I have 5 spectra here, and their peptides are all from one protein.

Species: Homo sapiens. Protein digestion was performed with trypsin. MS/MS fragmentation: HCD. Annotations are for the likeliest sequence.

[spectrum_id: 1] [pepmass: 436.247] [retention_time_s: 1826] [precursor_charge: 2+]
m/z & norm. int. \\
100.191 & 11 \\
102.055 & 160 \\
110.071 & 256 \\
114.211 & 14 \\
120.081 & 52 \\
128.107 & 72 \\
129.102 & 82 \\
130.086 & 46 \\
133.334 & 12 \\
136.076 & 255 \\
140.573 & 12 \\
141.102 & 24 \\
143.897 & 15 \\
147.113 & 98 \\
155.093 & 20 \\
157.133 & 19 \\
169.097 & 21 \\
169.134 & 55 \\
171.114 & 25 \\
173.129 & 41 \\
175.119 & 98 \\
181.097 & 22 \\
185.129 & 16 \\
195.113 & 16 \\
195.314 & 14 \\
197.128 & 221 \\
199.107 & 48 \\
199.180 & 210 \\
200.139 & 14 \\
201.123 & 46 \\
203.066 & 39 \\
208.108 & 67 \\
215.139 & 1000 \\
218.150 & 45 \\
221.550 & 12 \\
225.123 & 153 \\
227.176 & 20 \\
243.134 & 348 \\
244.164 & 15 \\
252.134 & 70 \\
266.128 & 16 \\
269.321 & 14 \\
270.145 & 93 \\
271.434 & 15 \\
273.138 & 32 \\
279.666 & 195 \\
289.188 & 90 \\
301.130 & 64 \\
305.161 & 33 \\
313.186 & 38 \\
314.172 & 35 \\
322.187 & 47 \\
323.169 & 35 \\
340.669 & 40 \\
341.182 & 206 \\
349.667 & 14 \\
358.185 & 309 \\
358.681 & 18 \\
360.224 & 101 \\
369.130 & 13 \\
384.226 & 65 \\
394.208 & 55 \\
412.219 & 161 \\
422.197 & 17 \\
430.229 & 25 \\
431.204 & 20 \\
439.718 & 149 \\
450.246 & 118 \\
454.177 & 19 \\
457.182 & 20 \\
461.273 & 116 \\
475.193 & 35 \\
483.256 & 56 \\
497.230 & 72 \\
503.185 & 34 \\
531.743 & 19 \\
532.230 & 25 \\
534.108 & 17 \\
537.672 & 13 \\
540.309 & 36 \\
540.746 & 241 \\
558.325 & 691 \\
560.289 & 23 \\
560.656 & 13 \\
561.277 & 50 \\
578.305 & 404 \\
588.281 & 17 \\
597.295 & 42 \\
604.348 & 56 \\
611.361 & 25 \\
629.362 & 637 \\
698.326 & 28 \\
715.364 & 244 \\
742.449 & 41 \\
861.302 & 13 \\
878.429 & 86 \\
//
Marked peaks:
* 147.113 = y1
* 218.150 = y2
* 289.188 = y3
* 360.224 = y4
* 461.273 = y5
* 558.325 = y6
* 279.666 = y6^2
* 629.362 = y7
* 742.449 = y8
* 243.134 = b2
* 314.172 = b3
* 129.102 = y1-18
* 130.086 = y1-17
* 200.139 = y2-18
* 201.123 = y2-17
* 540.309 = y6-18
* 225.123 = b2-18
* 102.055 = a1
* 215.139 = a2
* 141.102 = int(AP-28)
* 157.133 = int(LA-28)
* 169.097 = int(AP)
* 171.114 = int(PT-28)
* 181.097 = int(PT-18)
* 185.129 = int(LA)
* 199.107 = int(PT)
* 252.134 = int(APT-18)
* 270.145 = int(APT)
* 341.182 = int(APTA)
* 412.219 = int(PTAAA)
Hits: {"(ac)-SLAPTAAAK": "99%"}

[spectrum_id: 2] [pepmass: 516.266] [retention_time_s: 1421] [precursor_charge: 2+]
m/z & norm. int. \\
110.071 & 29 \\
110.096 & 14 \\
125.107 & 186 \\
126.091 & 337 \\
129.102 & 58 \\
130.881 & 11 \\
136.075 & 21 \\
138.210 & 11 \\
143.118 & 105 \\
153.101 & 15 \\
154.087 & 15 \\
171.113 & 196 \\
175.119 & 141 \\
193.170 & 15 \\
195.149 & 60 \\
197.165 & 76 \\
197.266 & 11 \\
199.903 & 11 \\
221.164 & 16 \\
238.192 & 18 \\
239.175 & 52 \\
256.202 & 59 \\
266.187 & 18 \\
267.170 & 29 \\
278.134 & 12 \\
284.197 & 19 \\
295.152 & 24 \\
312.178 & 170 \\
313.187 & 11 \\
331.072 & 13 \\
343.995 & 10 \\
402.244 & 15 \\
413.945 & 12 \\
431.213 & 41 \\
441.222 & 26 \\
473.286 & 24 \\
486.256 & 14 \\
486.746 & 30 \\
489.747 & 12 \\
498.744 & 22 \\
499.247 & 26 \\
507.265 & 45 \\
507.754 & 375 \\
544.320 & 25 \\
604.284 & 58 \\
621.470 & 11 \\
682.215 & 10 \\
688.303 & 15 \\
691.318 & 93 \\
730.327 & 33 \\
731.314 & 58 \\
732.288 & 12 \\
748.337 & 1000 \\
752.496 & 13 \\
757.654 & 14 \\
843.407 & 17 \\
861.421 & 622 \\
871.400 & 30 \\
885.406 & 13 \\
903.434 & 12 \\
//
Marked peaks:
* 175.119 = y1
* 312.178 = y2
* 441.222 = y3
* 604.284 = y4
* 691.318 = y5
* 748.337 = y6
* 861.421 = y7
* 431.213 = y7^2
* 171.113 = b1
* 284.197 = b2
* 295.152 = y2-17
* 730.327 = y6-18
* 731.314 = y6-17
* 843.407 = y7-18
* 266.187 = b2-18
* 267.170 = b2-17
* 143.118 = a1
* 256.202 = a2
* 507.265 = precursor-18^2
* 507.754 = precursor-17^2
* 110.071 = Imm-H
* 136.075 = Imm-Y
Hits: {"(ac)-KLGSYEHR": "99%"}

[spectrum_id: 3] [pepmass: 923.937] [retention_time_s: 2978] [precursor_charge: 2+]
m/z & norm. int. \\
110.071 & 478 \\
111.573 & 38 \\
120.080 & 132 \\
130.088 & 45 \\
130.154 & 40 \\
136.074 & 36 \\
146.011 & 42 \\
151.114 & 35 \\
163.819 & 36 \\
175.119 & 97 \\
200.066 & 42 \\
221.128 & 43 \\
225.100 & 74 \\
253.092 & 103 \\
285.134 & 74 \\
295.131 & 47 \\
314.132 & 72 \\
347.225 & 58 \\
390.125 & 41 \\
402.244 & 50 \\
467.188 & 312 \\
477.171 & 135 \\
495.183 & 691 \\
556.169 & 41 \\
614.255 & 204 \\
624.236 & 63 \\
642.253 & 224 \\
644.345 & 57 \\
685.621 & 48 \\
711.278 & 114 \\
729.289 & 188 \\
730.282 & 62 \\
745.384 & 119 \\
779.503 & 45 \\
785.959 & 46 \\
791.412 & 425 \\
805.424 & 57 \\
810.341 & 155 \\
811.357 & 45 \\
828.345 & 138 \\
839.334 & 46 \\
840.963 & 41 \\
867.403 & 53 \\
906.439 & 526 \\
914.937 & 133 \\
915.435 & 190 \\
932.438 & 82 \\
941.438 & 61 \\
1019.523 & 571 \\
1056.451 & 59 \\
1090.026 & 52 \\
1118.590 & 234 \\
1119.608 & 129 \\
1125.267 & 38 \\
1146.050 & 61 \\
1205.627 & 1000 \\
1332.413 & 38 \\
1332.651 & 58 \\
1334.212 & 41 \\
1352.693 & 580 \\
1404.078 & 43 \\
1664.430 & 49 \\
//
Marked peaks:
* 175.119 = y1
* 402.244 = y3
* 644.345 = y5
* 791.412 = y6
* 906.439 = y7
* 1019.523 = y8
* 1118.590 = y9
* 1205.627 = y10
* 1352.693 = y11
* 745.384 = y12^2
* 867.403 = y14^2
* 495.183 = b4
* 642.253 = b5
* 729.289 = b6
* 828.345 = b7
* 941.438 = b8
* 1056.451 = b9
* 477.171 = b4-18
* 624.236 = b5-18
* 711.278 = b6-18
* 810.341 = b7-18
* 467.188 = a4
* 614.255 = a5
* 914.937 = precursor-18^2
* 915.435 = precursor-17^2
* 253.092 = int(DH)
* 285.134 = int(HF)
* 110.071 = Imm-H
* 120.080 = Imm-F
Hits: {"(ac)-AEDHFSVIDFNQNIR": "99%"}

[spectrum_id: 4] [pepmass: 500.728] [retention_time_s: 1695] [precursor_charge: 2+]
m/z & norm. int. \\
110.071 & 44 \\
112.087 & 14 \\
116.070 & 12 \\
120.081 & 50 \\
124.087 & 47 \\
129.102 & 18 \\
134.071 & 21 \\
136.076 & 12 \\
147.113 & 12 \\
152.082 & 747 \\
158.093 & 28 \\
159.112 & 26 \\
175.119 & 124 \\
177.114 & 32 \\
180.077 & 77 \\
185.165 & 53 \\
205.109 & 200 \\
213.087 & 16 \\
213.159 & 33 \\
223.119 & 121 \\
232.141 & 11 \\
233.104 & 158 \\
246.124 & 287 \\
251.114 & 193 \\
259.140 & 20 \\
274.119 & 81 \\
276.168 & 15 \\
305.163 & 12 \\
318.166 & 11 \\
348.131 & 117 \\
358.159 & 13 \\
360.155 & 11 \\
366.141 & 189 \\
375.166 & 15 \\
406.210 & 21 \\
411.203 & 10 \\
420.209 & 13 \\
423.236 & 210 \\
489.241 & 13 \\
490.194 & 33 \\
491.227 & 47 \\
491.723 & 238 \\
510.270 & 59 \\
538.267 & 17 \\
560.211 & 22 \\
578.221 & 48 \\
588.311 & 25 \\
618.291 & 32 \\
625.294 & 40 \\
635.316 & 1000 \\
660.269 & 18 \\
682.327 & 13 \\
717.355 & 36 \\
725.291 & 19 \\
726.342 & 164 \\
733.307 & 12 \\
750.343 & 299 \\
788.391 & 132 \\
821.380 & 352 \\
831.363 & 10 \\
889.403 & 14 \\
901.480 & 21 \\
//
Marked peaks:
* 175.119 = y1
* 276.168 = y2
* 423.236 = y3
* 538.267 = y4
* 635.316 = y5
* 750.343 = y6
* 821.380 = y7
* 180.077 = b1
* 251.114 = b2
* 366.141 = b3
* 578.221 = b5
* 725.291 = b6
* 158.093 = y1-17
* 259.140 = y2-17
* 406.210 = y3-17
* 618.291 = y5-17
* 233.104 = b2-18
* 348.131 = b3-18
* 560.211 = b5-18
* 152.082 = a1
* 223.119 = a2
* 491.723 = precursor-18^2
* 213.087 = int(DP)
* 360.155 = int(PDF)
* 110.071 = Imm-H
* 112.087 = Imm-R-17
* 120.081 = Imm-F
Hits: {"(ac)-HADPDFTR": "99%"}

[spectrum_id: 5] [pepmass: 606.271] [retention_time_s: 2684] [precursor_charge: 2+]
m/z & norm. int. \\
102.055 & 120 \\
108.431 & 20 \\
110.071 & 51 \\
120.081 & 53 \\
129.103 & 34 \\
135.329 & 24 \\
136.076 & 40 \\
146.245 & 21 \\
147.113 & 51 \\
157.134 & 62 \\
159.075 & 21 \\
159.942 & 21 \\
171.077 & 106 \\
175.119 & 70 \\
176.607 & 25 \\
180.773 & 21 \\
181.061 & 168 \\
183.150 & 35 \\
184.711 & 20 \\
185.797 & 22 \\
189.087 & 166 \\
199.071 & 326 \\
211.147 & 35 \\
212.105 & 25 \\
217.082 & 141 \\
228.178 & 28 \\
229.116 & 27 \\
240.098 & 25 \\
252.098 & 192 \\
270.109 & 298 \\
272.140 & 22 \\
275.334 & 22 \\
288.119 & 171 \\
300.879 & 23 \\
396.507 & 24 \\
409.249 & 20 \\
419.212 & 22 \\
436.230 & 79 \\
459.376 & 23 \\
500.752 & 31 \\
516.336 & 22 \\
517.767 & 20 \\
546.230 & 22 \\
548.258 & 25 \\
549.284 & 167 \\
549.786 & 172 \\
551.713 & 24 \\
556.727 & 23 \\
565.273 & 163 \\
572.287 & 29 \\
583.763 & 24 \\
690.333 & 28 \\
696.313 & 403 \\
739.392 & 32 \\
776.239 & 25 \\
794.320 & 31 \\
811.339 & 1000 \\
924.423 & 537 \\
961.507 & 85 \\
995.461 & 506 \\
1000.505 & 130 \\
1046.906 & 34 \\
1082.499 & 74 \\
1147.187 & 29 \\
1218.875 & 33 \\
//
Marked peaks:
* 175.119 = y1
* 436.230 = y3
* 565.273 = y4
* 696.313 = y5
* 811.339 = y6
* 924.423 = y7
* 995.461 = y8
* 1082.499 = y9
* 217.082 = b2
* 288.119 = b3
* 794.320 = y6-17
* 199.071 = b2-18
* 270.109 = b3-18
* 102.055 = a1
* 189.087 = a2
* 159.075 = int(SA)
* 120.081 = Imm-F
Hits: {"(ac)-SSALDMENFR": "99%"}

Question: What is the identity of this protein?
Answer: Inter-alpha-trypsin inhibitor heavy chain H2 (ITIH2, P19823).

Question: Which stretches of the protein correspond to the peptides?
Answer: SSALDMENFR (157-166), KLGSYEHR (190-197), AEDHFSVIDFNQNIR (342-356), HADPDFTR (574-581), SLAPTAAAK (597-605).

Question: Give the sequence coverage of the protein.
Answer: Residue count: 50 covered of 946 total (5%).